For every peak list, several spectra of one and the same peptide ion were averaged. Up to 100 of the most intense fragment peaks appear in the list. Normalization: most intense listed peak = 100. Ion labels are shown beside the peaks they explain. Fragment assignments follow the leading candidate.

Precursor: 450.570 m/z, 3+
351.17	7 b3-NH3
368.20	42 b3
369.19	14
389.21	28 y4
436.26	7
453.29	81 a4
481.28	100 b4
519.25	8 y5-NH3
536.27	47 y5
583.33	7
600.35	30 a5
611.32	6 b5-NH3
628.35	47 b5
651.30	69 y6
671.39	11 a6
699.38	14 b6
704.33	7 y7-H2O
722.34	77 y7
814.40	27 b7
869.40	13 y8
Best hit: RPNLFADFGNAK
Match confidence: 99%
Modifications: none
Elemental formula: C61H92N18O17
Calculated mass: 1348.6888 Da
Matched intensity: 96%
Bonds covered: 6 of 11

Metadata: Sample: Zea mays. Peptide fragmentation: CID.